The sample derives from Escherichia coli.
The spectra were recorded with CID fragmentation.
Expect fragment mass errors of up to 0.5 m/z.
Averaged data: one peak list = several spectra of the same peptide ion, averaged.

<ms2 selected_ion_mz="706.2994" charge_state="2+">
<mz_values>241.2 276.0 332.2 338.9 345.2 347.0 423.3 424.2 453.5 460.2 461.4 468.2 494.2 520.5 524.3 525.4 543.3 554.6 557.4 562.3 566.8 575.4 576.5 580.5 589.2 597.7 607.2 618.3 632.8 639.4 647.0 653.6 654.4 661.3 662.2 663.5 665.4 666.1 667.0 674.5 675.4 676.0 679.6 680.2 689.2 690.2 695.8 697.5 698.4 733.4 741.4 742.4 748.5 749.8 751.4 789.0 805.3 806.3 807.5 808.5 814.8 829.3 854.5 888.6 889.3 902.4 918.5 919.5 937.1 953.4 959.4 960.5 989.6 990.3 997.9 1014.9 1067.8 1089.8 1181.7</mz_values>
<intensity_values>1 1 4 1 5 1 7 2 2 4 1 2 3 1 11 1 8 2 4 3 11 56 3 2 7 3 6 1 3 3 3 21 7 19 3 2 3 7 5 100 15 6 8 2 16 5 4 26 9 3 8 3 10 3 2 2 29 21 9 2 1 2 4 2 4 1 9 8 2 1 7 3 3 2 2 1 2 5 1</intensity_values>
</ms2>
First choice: FDC(cam)ALGSHAMM(ox)R
Confidence: uncertain, 50%
Other possibilities: FDC(cam)ALGSHAM(ox)MR [uncertain, 50%]
Too few site-determining ions to place the modification firmly.
Taxon: Escherichia coli
Peak annotations (best match):
423.3: b3
424.2: b3 isotope
494.2: b4
524.3: y4
525.4: y4 isotope
575.4: y10^2
589.2: b5-H2O
607.2: b5
632.8: y11^2
661.3: y5
662.2: y5 isotope
697.5: precursor-H2O^2
733.4: b7-H2O
748.5: y6
751.4: b7
805.3: y7
888.6: b8
918.5: y8
959.4: b9
960.5: b9 isotope
989.6: y9